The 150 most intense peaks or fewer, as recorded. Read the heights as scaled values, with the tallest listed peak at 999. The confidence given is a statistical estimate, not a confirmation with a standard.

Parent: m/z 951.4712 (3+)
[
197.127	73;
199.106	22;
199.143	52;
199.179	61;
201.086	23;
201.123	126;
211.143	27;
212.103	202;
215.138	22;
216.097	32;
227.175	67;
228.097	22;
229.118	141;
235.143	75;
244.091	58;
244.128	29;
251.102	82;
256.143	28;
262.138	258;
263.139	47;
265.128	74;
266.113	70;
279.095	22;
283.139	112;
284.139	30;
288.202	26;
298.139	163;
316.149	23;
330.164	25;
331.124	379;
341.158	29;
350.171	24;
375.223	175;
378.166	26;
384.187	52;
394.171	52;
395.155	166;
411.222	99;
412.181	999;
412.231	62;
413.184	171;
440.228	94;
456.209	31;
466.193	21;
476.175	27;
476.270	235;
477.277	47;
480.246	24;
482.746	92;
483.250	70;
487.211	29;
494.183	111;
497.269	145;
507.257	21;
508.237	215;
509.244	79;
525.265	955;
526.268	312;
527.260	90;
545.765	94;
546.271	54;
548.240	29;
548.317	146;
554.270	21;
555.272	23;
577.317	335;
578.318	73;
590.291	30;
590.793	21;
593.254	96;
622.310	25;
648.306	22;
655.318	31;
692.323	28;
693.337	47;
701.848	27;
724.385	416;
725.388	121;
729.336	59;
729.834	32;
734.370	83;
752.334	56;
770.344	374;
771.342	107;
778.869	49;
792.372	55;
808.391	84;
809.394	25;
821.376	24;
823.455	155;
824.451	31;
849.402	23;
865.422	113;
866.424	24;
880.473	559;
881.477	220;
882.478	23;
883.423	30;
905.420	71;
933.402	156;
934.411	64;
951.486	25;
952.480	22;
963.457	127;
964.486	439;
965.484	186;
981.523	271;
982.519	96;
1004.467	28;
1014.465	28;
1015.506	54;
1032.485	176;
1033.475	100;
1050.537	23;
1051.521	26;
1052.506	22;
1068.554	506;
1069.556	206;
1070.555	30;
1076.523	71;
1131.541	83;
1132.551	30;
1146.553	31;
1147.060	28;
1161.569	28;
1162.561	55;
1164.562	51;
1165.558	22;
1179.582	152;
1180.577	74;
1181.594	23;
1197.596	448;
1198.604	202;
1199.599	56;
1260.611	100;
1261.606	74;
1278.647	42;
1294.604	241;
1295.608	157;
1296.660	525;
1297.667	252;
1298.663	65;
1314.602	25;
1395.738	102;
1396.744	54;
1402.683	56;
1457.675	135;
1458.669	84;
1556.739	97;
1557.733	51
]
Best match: NPAEIPWGVSGADYVVESTGVFTTLDK
Confidence in the match: very high, 99%
Also possible: -
Modified residues: none | Elemental formula: C129H194N30O43 | Monoisotopic mass: 2851.3916 Da | Intensity explained: 78% | Backbone bonds with an ion: 22 of 26 | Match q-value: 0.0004 | From protein: Glyceraldehyde-3-phosphate dehydrogenase (TRIADDRAFT_64020, B3RZS0)
Annotation: 262.138 is y2 +DK | 375.223 is y3 +L | 476.270 is y4 +T | 577.317 is y5 +T | 724.385 is y6 +F | 823.455 is y7 +V | 412.231 is y7^2 | 880.473 is y8 +G | 981.523 is y9 +T | 1068.554 is y10 +S | 1197.596 is y11 +E | 1296.660 is y12 +V | 1395.738 is y13 +V | 1164.562 is y22^2 | 212.103 is b2 +NP | 283.139 is b3 +A | 412.181 is b4 +E | 525.265 is b5 +I | 808.391 is b7 +PW | 865.422 is b8 +G | 964.486 is b9 +V | 1051.521 is b10 +S | 1179.582 is b12 +GA | 1294.604 is b13 +D | 1457.675 is b14 +Y | 1556.739 is b15 +V | 244.128 is y2-H2O | 1050.537 is y10-H2O | 590.291 is y11-H2O^2 | 1278.647 is y12-H2O | 265.128 is b3-H2O | 266.113 is b3-NH3 | 394.171 is b4-H2O | 395.155 is b4-NH3 | 507.257 is b5-H2O | 508.237 is b5-NH3 | 1161.569 is b12-H2O | 384.187 is a4 | 497.269 is a5 | 197.127 is internal TL-H2O | 199.143 is internal VV | 201.086 is internal AE | 201.123 is internal VE-CO | 211.143 is internal IP | 215.138 is internal TL | 216.097 is internal SGA | 229.118 is internal VE | 235.143 is internal YV-CO | 244.091 is internal GAD | 251.102 is internal DY-CO | 256.143 is internal PW-CO | 263.139 is internal YV | 279.095 is internal DY | 284.139 is internal PW | 298.139 is internal PAE | 316.149 is internal VES | 330.164 is internal TLD | 331.124 is internal SGAD | 341.158 is internal PWG | 350.171 is internal FTT | 378.166 is internal DYV | 411.222 is internal PAEI | 440.228 is internal PWGV | 526.268 is internal EIPW | 527.260 is internal PWGVS | 413.184 is b4 13C | 477.277 is y4 13C | 509.244 is b5-NH3 13C | 578.318 is y5 13C | 590.793 is y11-H2O^2 13C | 725.388 is y6 13C | 809.394 is b7 13C | 866.424 is b8 13C | 881.477 is y8 13C | 882.478 is y8 13C2 | 965.484 is b9 13C | 982.519 is y9 13C | 1069.556 is y10 13C | 1070.555 is y10 13C2 | 1180.577 is b12 13C | 1198.604 is y11 13C | 1199.599 is y11 13C2 | 1295.608 is b13 13C | 1297.667 is y12 13C | 1298.663 is y12 13C2 | 1396.744 is y13 13C | 1458.669 is b14 13C | 1557.733 is b15 13C

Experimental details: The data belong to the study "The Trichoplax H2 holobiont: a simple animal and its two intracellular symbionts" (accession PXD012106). Sampled organism(s): Trichoplax sp. H2. Sample details: material: whole animals. Digest: trypsin. MS instrument: Q Exactive | fragmentation: HCD.